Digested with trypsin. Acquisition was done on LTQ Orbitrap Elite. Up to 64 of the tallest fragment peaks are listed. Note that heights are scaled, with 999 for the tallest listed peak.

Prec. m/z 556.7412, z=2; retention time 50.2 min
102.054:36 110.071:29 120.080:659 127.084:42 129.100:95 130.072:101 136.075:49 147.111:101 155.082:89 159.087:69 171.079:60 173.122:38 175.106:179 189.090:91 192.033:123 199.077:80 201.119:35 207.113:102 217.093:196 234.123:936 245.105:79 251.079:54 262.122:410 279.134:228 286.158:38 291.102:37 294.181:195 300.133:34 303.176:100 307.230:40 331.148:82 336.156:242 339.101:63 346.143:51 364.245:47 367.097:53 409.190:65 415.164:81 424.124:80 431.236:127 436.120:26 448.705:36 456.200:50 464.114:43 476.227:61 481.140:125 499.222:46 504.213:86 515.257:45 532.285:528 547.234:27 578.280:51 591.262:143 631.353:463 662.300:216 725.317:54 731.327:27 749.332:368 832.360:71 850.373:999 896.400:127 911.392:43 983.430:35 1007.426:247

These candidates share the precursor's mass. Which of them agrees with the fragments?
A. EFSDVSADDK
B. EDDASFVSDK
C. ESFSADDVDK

Candidate C, ESFSADDVDK. Looking at matched b and y ions, we get 3 for A, 2 for B and 7 for C.

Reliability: 99%
Interpreted peaks:
102.054  a1
120.080  F immonium
147.111  y1
189.090  a2
336.156  a3
346.143  b3-H2O
448.705  y8(2+)
504.213  b5-H2O
591.262  y5
662.300  y6
731.327  y7-H2O
749.332  y7
896.400  y8
983.430  y9